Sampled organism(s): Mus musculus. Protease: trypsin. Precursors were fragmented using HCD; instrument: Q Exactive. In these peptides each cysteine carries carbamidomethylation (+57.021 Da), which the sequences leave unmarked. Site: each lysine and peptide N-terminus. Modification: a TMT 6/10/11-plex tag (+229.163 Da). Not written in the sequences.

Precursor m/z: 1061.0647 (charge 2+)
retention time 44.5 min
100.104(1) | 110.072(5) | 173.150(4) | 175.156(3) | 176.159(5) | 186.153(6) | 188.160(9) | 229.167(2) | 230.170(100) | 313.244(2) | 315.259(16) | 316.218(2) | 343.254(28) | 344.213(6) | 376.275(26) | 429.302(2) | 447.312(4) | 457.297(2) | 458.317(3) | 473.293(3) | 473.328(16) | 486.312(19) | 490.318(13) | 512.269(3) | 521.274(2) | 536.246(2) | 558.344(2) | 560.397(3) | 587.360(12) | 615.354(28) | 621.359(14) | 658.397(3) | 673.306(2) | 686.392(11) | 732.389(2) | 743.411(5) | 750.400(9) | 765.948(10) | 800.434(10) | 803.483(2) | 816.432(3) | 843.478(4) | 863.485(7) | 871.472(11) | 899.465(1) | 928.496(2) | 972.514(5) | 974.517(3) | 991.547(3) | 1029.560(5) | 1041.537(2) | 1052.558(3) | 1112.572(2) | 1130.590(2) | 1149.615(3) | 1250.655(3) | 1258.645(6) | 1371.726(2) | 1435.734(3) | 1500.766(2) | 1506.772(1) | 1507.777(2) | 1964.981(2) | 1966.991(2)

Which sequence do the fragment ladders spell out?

Precursor neutral mass is 2120.115 Da (m/z 1061.0647, charge state 2+).

y series | from C-terminus | start H2O + H+ (19.018):
y1 376.275: +357.257 = K(+229.16)
y2 490.318: +114.043 = N
y3 621.359: +131.041 = M
y4 750.400: +129.041 = E
y5 863.485: +113.085 = L/I
y6 991.547: +128.062 = Q
y8 1149.615: +158.068 = possibly A + S, or G + T
y9 1250.655: +101.040 = T
y? 1435.734: +185.079 = possibly A + N, or G + Q
y? 1506.772: +71.038 = A
Gap between the last y ion and the whole peptide (MH+): 614.35 = a stretch that the mass alone does not identify

Starting from a proton (1.007), the b series reads from the N-terminus:
b1 343.254: +342.247 = L/I with the terminal +229.16
b2 486.312: +143.058 = E(+14.02)
b3 615.354: +129.042 = E
b4 686.392: +71.038 = A
b5 743.411: +57.019 = G
b6 800.434: +57.023 = G
b7 871.472: +71.038 = A
b8 972.514: +101.042 = T
b10 1130.590: +158.076 = possibly A + S, or G + T
b11 1258.645: +128.055 = Q
b12 1371.726: +113.081 = L/I
b13 1500.766: +129.040 = E
Last b ion to whole peptide (MH+, less water): 602.35 = a stretch that the mass alone does not identify

The steps fix LE[Methyl]EAGGAT{158.076}QLEMNK, where a mass stands for residues that they leave open. Read L as L or I.

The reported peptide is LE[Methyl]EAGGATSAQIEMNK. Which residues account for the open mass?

SA accounts for the 158.076 gap (calc. 158.069).
Whole peptide: calculated 2120.119 Da, measured 2120.115.

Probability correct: 0.90
Ion assignments: 376.28 (y1), 490.32 (y2), 621.36 (y3), 750.40 (y4), 863.49 (y5), 991.55 (y6), 1149.62 (y8), 1250.66 (y9), 1435.73 (y12), 1506.77 (y13), 343.25 (b1), 486.31 (b2), 615.35 (b3), 686.39 (b4), 743.41 (b5), 800.43 (b6), 871.47 (b7), 972.51 (b8), 1130.59 (b10), 1258.65 (b11), 1371.73 (b12), 1500.77 (b13), 473.29 (y2-NH3), 732.39 (y4-H2O), 974.52 (y6-NH3), 1041.54 (b9-H2O), 1112.57 (b10-H2O), 315.26 (a1), 458.32 (a2), 587.36 (a3), 658.40 (a4), 843.48 (a7), 1052.56 (precursor-NH3 2+), 230.17 (whole tag), 1507.78 (y13 isotope)